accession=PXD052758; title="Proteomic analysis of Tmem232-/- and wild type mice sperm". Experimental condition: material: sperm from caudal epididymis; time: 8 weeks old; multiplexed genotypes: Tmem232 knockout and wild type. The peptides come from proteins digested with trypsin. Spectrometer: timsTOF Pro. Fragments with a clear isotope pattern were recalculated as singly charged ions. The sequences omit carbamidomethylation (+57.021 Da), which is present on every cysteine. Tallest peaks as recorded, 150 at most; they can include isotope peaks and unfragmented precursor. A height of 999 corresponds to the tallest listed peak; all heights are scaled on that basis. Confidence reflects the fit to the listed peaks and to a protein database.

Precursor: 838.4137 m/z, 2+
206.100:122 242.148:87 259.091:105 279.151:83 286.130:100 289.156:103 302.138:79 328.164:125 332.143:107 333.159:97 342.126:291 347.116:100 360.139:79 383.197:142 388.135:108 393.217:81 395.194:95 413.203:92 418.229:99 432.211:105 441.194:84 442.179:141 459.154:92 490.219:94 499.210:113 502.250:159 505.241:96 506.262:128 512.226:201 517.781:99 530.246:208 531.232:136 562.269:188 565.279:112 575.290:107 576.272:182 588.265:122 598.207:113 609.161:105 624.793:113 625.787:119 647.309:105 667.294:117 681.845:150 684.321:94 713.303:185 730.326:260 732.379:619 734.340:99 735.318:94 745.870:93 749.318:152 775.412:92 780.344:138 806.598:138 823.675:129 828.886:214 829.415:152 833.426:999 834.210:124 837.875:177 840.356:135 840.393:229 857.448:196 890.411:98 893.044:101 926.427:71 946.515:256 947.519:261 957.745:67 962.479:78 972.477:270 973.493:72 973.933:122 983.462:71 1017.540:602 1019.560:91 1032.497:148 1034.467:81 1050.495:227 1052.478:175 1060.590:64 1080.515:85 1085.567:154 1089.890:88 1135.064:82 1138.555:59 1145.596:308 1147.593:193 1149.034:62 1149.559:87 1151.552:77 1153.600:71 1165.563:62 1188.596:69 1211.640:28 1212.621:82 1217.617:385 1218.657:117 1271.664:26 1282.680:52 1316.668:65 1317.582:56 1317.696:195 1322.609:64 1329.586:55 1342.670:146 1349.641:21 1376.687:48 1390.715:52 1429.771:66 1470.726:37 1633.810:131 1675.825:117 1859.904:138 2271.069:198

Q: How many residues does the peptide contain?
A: It contains 16 residues.

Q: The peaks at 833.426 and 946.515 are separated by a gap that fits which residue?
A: For a gap of 113.089, the match is leucine or isoleucine (L/I), with residue mass 113.084.

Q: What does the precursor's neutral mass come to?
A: 1674.813 Da, calculated as (m/z − 1.00728) × 2.

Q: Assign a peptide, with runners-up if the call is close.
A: EETVAEAITGLGWSGR
Confidence: confident, 99%

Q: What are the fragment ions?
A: 259.091 b2+, 332.143 a3+, 342.126 b3-H2O+, 360.139 b3+, 441.194 b4-H2O+, 502.250 a5+, 505.241 y4+, 512.226 b5-H2O+, 530.246 b5+, 562.269 y5+, 565.279 y11-NH3++, 730.326 b7+, 732.379 y7+, 829.415 precursor-H2O++, 833.426 y8+, 926.427 b9-H2O+, 946.515 y9+, 947.519 y9+ isotope, 983.462 b10-H2O+, 1017.540 y10+, 1217.617 y12+, 1316.668 y13+, 1675.825 precursor+

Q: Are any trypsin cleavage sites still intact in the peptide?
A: None.

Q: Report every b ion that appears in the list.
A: b2, b3, b5 and b7.

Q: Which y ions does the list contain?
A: y4, y5, y7, y8, y9, y10, y12 and y13.